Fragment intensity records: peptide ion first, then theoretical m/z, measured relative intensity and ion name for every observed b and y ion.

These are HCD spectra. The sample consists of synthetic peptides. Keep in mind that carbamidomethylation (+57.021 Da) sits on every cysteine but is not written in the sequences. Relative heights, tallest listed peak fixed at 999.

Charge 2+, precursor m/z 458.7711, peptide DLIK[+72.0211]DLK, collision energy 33
147.11 ... 193 "y1"
229.12 ... 407 "b2"
260.20 ... 527 "y2"
342.20 ... 27 "b3"
344.72 ... 88 "y5^2+"
375.22 ... 309 "y3"
542.32 ... 67 "b4"
575.34 ... 953 "y4"
688.42 ... 999 "y5"
801.51 ... 19 "y6"

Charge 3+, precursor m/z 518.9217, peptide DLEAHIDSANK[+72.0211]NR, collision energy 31
175.12 ... 245 "y1"
229.12 ... 609 "b2"
245.14 ... 56 "y3^2+"
283.63 ... 5 "b5^2+"
289.16 ... 420 "y2"
302.16 ... 82 "y4^2+"
337.68 ... 34 "y5^2+"
358.16 ... 52 "b3"
381.20 ... 12 "y6^2+"
397.69 ... 14 "b7^2+"
429.20 ... 19 "b4"
438.71 ... 2 "y7^2+"
441.20 ... 31 "b8^2+"
476.72 ... 8 "b9^2+"
489.28 ... 485 "y3"
495.25 ... 9 "y8^2+"
563.78 ... 641 "y9^2+"
566.26 ... 259 "b5"
599.30 ... 283 "y10^2+"
603.32 ... 999 "y4"
633.80 ... 33 "b11^2+"
663.82 ... 691 "y11^2+"
674.36 ... 232 "y5"
679.34 ... 135 "b6"
720.37 ... 50 "y12^2+"
761.39 ... 380 "y6"
794.37 ... 113 "b7"
876.42 ... 794 "y7"
881.40 ... 181 "b8"
952.44 ... 49 "b9"
989.50 ... 432 "y8"
1066.48 ... 35 "b10"
1126.56 ... 23 "y9"

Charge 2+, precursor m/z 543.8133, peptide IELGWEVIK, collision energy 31
147.11 ... 210 "y1"
243.13 ... 999 "b2"
260.20 ... 172 "y2"
356.22 ... 27 "b3"
359.27 ... 118 "y3"
366.21 ... 19 "y6^2+"
422.75 ... 9 "y7^2+"
488.31 ... 161 "y4"
674.39 ... 80 "y5"
728.36 ... 7 "b6"
731.41 ... 485 "y6"
827.43 ... 7 "b7"
844.49 ... 885 "y7"
940.51 ... 2 "b8"
973.54 ... 321 "y8"

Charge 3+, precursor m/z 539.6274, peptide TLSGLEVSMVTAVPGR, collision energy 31
165.10 ... 94 "y3^2+"
175.12 ... 224 "y1"
214.63 ... 31 "y4^2+"
215.14 ... 325 "b2"
232.14 ... 20 "y2"
300.68 ... 29 "y6^2+"
302.17 ... 52 "b3"
329.19 ... 859 "y3"
359.19 ... 47 "b4"
428.26 ... 396 "y4"
472.28 ... 54 "b5"
499.30 ... 597 "y5"
600.35 ... 999 "y6"
699.41 ... 316 "y7"
701.87 ... 11 "y14^2+"
758.41 ... 5 "y15^2+"
787.42 ... 116 "b8"
830.46 ... 68 "y8"
917.49 ... 88 "y9"
1016.56 ... 31 "y10"
1118.58 ... 4 "b11"
1145.60 ... 12 "y11"
1189.61 ... 4 "b12"

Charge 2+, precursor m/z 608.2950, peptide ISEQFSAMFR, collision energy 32
175.12 ... 230 "y1"
201.12 ... 356 "b2"
306.15 ... 50 "y5^2+"
322.19 ... 205 "y2"
330.17 ... 60 "b3"
379.69 ... 13 "y6^2+"
443.72 ... 24 "y7^2+"
453.23 ... 258 "y3"
458.22 ... 35 "b4"
524.26 ... 276 "y4"
551.75 ... 6 "y9^2+"
605.29 ... 25 "b5"
611.30 ... 749 "y5"
758.37 ... 999 "y6"
886.42 ... 561 "y7"
1015.47 ... 415 "y8"
1102.50 ... 699 "y9"

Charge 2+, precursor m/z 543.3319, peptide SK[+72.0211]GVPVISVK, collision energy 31
147.11 ... 566 "y1"
246.18 ... 81 "y2"
271.15 ... 51 "b5^2+"
288.16 ... 730 "b2"
333.21 ... 268 "y3"
345.18 ... 696 "b3"
371.25 ... 49 "y7^2+"
377.23 ... 30 "b7^2+"
444.25 ... 209 "b4"
446.30 ... 219 "y4"
499.82 ... 24 "y9^2+"
545.37 ... 5 "y5"
640.37 ... 26 "b6"
642.42 ... 980 "y6"
741.49 ... 107 "y7"
753.45 ... 13 "b7"
798.51 ... 999 "y8"
939.55 ... 7 "b9"
998.62 ... 3 "y9"

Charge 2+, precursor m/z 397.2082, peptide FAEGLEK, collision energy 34
147.11 ... 423 "y1"
219.11 ... 369 "b2"
276.16 ... 653 "y2"
348.16 ... 13 "b3"
389.24 ... 175 "y3"
405.18 ... 18 "b4"
446.26 ... 683 "y4"
575.30 ... 631 "y5"
646.34 ... 999 "y6"

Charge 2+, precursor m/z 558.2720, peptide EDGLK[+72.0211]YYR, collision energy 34
175.12 ... 398 "y1"
245.08 ... 59 "b2"
302.10 ... 91 "b3"
338.18 ... 353 "y2"
351.18 ... 71 "y4^2+"
407.73 ... 28 "y5^2+"
501.25 ... 999 "y3"
701.36 ... 996 "y4"
814.45 ... 88 "y5"
871.47 ... 377 "y6"
986.49 ... 96 "y7"

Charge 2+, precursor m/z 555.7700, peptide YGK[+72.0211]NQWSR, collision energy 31
175.12 ... 337 "y1"
221.09 ... 219 "b2"
262.15 ... 442 "y2"
268.13 ... 3 "b4^2+"
288.65 ... 7 "y4^2+"
421.21 ... 476 "b3"
445.73 ... 158 "y6^2+"
448.23 ... 462 "y3"
474.24 ... 133 "y7^2+"
535.25 ... 55 "b4"
576.29 ... 313 "y4"
663.31 ... 25 "b5"
690.33 ... 999 "y5"
890.45 ... 277 "y6"
947.47 ... 821 "y7"

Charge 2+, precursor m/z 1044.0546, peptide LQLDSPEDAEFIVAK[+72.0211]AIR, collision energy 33
175.12 ... 168 "y1"
242.15 ... 907 "b2"
288.20 ... 51 "y2"
355.23 ... 96 "b3"
359.24 ... 168 "y3"
470.26 ... 64 "b4"
557.29 ... 37 "b5"
559.36 ... 126 "y4"
630.39 ... 290 "y5"
729.46 ... 368 "y6"
765.91 ... 42 "y13^2+"
809.43 ... 13 "y14^2+"
842.55 ... 221 "y7"
989.61 ... 370 "y8"
1118.66 ... 304 "y9"
1189.69 ... 401 "y10"
1304.72 ... 311 "y11"
1433.76 ... 130 "y12"
1530.82 ... 999 "y13"
1617.85 ... 352 "y14"
1732.88 ... 260 "y15"
1845.96 ... 133 "y16"

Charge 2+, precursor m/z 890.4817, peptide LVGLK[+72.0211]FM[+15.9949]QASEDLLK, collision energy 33
147.11 ... 296 "y1"
213.16 ... 480 "b2"
260.20 ... 276 "y2"
270.18 ... 999 "b3"
373.28 ... 213 "y3"
383.27 ... 121 "b4"
488.31 ... 228 "y4"
525.76 ... 24 "y9^2+"
538.79 ... 21 "b9^2+"
582.31 ... 20 "b10^2+"
583.38 ... 111 "b5"
599.29 ... 35 "y10^2+"
617.35 ... 144 "y5"
699.35 ... 201 "y11^2+"
704.38 ... 501 "y6"
730.45 ... 34 "b6"
755.89 ... 27 "y12^2+"
775.42 ... 474 "y7"
784.41 ... 36 "y13^2+"
877.49 ... 31 "b7"
903.48 ... 361 "y8"
1005.54 ... 31 "b8"
1050.51 ... 513 "y9"
1076.58 ... 55 "b9"
1197.58 ... 898 "y10"
1397.70 ... 374 "y11"
1407.68 ... 74 "b12"
1510.78 ... 28 "y12"
1567.80 ... 189 "y13"